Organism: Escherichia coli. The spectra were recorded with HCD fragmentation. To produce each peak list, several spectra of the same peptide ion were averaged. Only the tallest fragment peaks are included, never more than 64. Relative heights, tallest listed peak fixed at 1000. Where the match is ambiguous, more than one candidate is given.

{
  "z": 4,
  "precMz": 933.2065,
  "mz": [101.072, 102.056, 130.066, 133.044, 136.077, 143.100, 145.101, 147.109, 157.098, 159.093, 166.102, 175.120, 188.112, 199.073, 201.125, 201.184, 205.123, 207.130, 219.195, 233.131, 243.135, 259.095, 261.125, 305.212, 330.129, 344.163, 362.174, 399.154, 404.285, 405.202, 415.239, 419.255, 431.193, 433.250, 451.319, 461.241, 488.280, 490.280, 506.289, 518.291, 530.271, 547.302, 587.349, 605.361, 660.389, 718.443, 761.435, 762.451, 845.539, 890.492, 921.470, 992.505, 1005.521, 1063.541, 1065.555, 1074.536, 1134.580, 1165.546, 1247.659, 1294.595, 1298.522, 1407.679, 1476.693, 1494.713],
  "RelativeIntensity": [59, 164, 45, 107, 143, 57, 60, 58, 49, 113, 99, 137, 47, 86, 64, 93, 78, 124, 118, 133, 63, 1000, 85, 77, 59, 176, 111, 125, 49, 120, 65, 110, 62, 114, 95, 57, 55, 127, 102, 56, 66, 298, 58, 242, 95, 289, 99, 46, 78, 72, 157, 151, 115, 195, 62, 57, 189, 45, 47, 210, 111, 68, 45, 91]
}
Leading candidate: [iTRAQ8plex]-NSVIGDDC[Carbamidomethyl]EISPYTVVEDANLAAAC[Carbamidomethyl]TIGPFAR (prob. 0.99)
Modifications: an iTRAQ 8-plex tag on the N-terminus, carbamidomethylation on C8 and carbamidomethylation on C25 | Bond coverage: 20 of 31 | From protein: Bifunctional protein GlmU (glmU, P0ACC7) | Order taken from the database: G5-D6, P12-N20, P29-A31
What each peak is: 102.056 (immonium E); 133.044 (immonium C(cam)); 136.077 (immonium Y); 175.120 (y1); 201.125 (internal IS); 233.131 (internal PY-CO); 243.135 (internal EI); 261.125 (internal PY); 305.212 (tag ion); 344.163 (internal PYT-H2O); 362.174 (internal PYT); 415.239 (internal IGPF); 419.255 (b1); 461.241 (y8^2+); 488.280 (b2-H2O); 490.280 (y4); 506.289 (b2); 530.271 (y5-NH3); 547.302 (y5); 587.349 (b3-H2O); 605.361 (b3); 660.389 (y6); 718.443 (b4); 761.435 (y7); 762.451 (y7 isotope); 890.492 (b6); 921.470 (y8); 992.505 (y9); 1005.521 (b7); 1063.541 (y10); 1134.580 (y11); 1165.546 (b8); 1247.659 (y12); 1294.595 (b9); 1407.679 (b10); 1476.693 (b11-H2O); 1494.713 (b11)